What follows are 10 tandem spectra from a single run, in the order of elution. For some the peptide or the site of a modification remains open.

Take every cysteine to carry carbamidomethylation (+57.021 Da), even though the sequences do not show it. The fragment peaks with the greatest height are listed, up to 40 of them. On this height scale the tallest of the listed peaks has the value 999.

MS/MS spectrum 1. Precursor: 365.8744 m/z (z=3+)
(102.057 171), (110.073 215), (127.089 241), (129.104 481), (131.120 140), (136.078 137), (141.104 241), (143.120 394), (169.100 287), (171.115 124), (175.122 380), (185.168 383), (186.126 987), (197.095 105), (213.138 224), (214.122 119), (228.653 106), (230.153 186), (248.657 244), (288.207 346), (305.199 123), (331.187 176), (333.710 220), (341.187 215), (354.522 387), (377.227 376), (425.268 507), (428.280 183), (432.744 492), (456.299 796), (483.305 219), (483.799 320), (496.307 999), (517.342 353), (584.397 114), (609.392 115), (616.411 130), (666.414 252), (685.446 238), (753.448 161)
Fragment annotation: 175.12 (y1); 288.21 (y2); 425.27 (y3); 213.14 (y3++); 496.31 (y4); 248.66 (y4++); 609.39 (y5); 305.20 (y5++); 666.41 (y6); 333.71 (y6++); 753.45 (y7); 377.23 (y7++); 214.12 (b2); 432.74 (y8-H2O++); 197.10 (b2-NH3); 186.13 (a2); 143.12 (GI-CO internal); 171.12 (GI internal); 102.06 (Imm-E); 110.07 (Imm-H)
Possible peptides: {"NVESGIAHIR": "99%"}
Calculated monoisotopic mass: 1094.5833 Da; Mass error: +16.5 ppm; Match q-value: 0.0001; Residues the ladder does not order: N1-V2

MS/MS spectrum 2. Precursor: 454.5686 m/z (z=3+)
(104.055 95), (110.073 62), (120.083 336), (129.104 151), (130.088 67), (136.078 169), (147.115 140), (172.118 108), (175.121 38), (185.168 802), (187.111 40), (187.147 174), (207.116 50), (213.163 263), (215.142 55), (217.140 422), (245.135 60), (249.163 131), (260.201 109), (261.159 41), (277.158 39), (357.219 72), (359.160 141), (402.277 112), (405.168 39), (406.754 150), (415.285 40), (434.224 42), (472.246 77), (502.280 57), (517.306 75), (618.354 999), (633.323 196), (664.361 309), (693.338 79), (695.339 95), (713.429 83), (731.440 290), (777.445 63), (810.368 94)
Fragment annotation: 147.12 (y1); 261.16 (y2); 130.09 (y1-NH3); 207.12 (a2); 110.07 (Imm-H); 120.08 (Imm-F)
Possible peptides: {"FSSALHESLENK": "60%", "anything else": "40%"}

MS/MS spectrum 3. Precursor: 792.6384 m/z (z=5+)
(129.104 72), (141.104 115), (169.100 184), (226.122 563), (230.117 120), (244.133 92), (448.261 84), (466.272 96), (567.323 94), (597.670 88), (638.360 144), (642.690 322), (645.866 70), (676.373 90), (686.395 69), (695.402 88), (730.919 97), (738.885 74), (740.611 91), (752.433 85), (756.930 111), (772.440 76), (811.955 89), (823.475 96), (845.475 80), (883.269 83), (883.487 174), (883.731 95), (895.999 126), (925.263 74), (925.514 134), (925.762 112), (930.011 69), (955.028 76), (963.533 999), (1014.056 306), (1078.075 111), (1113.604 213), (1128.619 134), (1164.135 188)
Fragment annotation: 1113.60 (y11); 756.93 (y15++); 963.53 (y19++); 642.69 (y19+++); 1014.06 (y20++); 676.37 (y20+++); 1128.62 (y22++); 1164.14 (y23++); 244.13 (b3); 129.10 (y1-H2O); 811.96 (y16-H2O++); 226.12 (b3-H2O); 141.10 (PA-CO internal); 169.10 (PA internal); 230.12 (TQ internal); 466.27 (PAPTV internal); 567.32 (PAPTVT internal)
Possible peptides: {"GSVPAPTVTAPKPTQTVATQTPSTQTVAKPSVSASTHTVK": "60%", "anything else": "40%"}

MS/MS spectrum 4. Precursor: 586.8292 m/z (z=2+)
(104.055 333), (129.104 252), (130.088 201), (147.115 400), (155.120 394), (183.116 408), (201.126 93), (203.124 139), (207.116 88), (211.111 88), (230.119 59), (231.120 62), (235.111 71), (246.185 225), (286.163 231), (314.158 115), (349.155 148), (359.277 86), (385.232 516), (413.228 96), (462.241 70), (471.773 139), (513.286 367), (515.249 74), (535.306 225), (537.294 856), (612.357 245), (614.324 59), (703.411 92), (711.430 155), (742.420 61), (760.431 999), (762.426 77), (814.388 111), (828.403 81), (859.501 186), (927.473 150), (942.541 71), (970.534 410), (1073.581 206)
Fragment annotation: 513.29 (y5); 612.36 (y6); 711.43 (y7); 235.11 (b2); 349.16 (b3); 462.24 (b4); 207.12 (a2)
Possible peptides: {"AYNLVVPPSGR": "90%"}
Calculated monoisotopic mass: 1171.6350 Da; Mass error: +7.6 ppm; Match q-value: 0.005; Residues the ladder does not order: A1-Y2, P7-R11

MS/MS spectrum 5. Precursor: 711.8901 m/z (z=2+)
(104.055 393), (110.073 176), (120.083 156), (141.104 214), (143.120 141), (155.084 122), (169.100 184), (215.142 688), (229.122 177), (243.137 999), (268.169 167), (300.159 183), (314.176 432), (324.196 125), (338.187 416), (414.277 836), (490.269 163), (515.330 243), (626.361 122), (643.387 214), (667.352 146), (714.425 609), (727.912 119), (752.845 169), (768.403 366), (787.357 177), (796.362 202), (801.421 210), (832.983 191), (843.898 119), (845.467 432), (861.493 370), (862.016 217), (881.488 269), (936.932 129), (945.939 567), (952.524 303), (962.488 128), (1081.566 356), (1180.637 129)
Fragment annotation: 338.19 (y2); 667.35 (y5); 768.40 (y6); 881.49 (y7); 952.52 (y8); 1081.57 (y9); 1180.64 (y10); 243.14 (b2); 324.20 (b3-H2O); 215.14 (a2); 300.16 (VEA internal); 314.18 (EAL internal)
Possible peptides: {"ELVEALTTIDYR": "99%"}
Calculated monoisotopic mass: 1421.7402 Da; Mass error: +17.9 ppm; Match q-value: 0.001; Residues the ladder does not order: E1-L2, T8-D10, Y11-R12

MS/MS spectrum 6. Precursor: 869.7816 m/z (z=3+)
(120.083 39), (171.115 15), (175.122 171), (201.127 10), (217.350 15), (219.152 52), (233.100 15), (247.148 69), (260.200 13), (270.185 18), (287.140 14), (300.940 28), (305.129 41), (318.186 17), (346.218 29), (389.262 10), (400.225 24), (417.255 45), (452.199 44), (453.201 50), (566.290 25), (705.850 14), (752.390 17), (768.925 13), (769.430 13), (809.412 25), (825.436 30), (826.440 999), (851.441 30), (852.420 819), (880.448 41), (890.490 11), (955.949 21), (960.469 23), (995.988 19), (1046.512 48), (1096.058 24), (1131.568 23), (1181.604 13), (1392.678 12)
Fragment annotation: 260.20 (y2); 880.45 (y16++); 995.99 (y18++); 1046.51 (y19++); 1096.06 (y20++); 1131.57 (y21++); 247.15 (b2); 346.22 (b3); 417.26 (b4); 851.44 (b16++); 960.47 (b18++); 219.15 (a2); 389.26 (a4); 120.08 (Imm-F)
Possible peptides: {"FVVAVTACPNGIAHTYMSEDALLK": "90%"}
Calculated monoisotopic mass: 2606.2873 Da; Mass error: +13.7 ppm; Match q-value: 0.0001; Residues the ladder does not order: F1-V2, A7-C8, P9-Y16, M17-S18, E19-L22, L23-K24

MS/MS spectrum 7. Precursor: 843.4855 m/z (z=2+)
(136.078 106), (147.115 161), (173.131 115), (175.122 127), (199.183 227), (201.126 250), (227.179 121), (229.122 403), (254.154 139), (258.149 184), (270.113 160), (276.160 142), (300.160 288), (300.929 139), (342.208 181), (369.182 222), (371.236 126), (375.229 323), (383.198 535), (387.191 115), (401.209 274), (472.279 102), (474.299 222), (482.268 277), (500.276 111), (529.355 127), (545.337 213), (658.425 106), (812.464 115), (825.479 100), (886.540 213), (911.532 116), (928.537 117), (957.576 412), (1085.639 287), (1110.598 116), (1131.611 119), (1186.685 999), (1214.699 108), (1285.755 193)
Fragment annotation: 147.12 (y1); 276.16 (y2); 375.23 (y3); 474.30 (y4); 545.34 (y5); 658.43 (y6); 886.54 (y8); 957.58 (y9); 1085.64 (y10); 1186.69 (y11); 1285.76 (y12); 229.12 (b2); 300.16 (b3); 401.21 (b4); 500.28 (b5); 258.15 (y2-H2O); 383.20 (b4-H2O); 482.27 (b5-H2O); 201.13 (a2); 199.18 (LL-CO internal); 227.18 (LL internal); 342.21 (DLL internal); 387.19 (DATV internal)
Possible peptides: {"LDATVTQADLLAVVEK": "99%"}
Calculated monoisotopic mass: 1684.9247 Da; Mass error: +18.8 ppm; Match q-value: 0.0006; Residues the ladder does not order: L1-D2, D9-L10

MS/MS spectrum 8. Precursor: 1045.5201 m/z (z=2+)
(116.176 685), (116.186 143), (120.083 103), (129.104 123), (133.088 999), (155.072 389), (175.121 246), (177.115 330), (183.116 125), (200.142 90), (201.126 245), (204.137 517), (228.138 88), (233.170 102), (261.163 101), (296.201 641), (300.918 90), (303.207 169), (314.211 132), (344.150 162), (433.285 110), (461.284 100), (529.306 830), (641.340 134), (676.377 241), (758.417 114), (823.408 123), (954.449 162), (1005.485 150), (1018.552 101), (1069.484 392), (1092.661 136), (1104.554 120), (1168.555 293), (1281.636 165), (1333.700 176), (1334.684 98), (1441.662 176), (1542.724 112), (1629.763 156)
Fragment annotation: 204.14 (y2); 303.21 (y3); 529.31 (y5); 676.38 (y6); 823.41 (y7); 954.45 (y8); 1069.48 (y9); 1168.56 (y10); 1281.64 (y11); 1441.66 (y12); 1542.72 (y13); 1629.76 (y14); 201.13 (b2); 314.21 (b3); 461.28 (b4); 129.10 (y1-H2O); 1005.49 (y9-CH4SO); 1104.55 (y10-CH4SO); 183.12 (b2-H2O); 296.20 (b3-H2O); 433.29 (a4); 233.17 (IF-CO internal); 261.16 (IF internal); 120.08 (Imm-F)
Possible peptides: {"VTIFSTCLVDMM(+15.99)FPEVGK": "95%", "VTIFSTCLVDM(+15.99)MFPEVGK": "5%"}
The site of the modification is ambiguous.
Calculated monoisotopic mass: 2088.9934 Da; Mass error: +15.4 ppm; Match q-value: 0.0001; Residues the ladder does not order: V1-T2, P14-E15, G17-K18

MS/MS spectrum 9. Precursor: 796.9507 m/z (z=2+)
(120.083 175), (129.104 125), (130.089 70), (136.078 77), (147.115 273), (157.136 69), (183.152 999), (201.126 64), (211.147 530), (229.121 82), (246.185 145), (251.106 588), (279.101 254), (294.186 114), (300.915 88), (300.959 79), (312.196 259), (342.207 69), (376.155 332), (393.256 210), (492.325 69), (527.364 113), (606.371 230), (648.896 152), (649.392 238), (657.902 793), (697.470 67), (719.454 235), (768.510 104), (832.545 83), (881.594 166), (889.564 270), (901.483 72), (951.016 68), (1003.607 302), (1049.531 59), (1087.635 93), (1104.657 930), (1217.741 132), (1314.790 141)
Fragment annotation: 147.12 (y1); 246.19 (y2); 393.26 (y3); 492.33 (y4); 606.37 (y5); 719.45 (y6); 832.55 (y7); 889.56 (y8); 1003.61 (y9); 1104.66 (y10); 1217.74 (y11); 1314.79 (y12); 657.90 (y12++); 279.10 (b2); 376.16 (b3); 129.10 (y1-H2O); 130.09 (y1-NH3); 1087.64 (y10-NH3); 648.90 (y12-H2O++); 649.39 (y12-NH3++); 251.11 (a2); 183.15 (PI-CO internal); 211.15 (PI internal); 294.19 (PIT-H2O internal); 312.20 (PIT internal); 120.08 (Imm-F); 136.08 (Imm-Y)
Possible peptides: {"DYPITNGLINVFVK": "99%"}
Calculated monoisotopic mass: 1591.8610 Da; Mass error: +16.2 ppm; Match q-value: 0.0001; Residues the ladder does not order: D1-Y2
Likely also present: GIDPDNVLAGLPIGIK/2 at m/z 796.47, with 527.36 (y5); 697.47 (y7); 768.51 (y8); 881.59 (y9)

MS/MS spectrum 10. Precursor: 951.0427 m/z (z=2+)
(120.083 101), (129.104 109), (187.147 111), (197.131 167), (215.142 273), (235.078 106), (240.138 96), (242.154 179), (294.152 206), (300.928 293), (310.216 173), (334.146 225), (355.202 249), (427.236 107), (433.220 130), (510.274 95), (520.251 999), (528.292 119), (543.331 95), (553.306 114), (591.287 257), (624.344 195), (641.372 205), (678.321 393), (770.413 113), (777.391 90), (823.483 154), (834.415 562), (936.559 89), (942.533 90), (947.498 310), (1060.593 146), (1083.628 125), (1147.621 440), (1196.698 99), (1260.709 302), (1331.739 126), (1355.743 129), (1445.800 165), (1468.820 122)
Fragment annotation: 294.15 (y2); 520.25 (y4); 591.29 (y5); 678.32 (y6); 777.39 (y7); 834.42 (y8); 947.50 (y9); 1060.59 (y10); 1147.62 (y11); 1260.71 (y12); 1331.74 (y13); 215.14 (b2); 641.37 (b6); 770.41 (y8-CH4SO); 1196.70 (y12-CH4SO); 197.13 (b2-H2O); 310.22 (b3-H2O); 553.31 (b5-NH3); 624.34 (b6-NH3); 823.48 (b8-H2O); 936.56 (b9-H2O); 187.15 (a2); 242.15 (LQ internal); 355.20 (PEK internal); 427.24 (LQNA internal)
Possible peptides: {"ITLQNALSLIGVSAPEKM(+15.99)": "99%"}
Calculated monoisotopic mass: 1900.0339 Da; Mass error: +19.4 ppm; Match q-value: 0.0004; Residues the ladder does not order: I1-T2, L3-N5, P15-E16, K17-M18

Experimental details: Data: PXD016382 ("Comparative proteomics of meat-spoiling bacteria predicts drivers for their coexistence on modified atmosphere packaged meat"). Sample conditions: material: bacterial cells; medium: meat simulation medium; time: exponential growth phase. Proteolytic enzyme: trypsin. Recorded with HCD fragmentation (instrument: Q Exactive HF-X).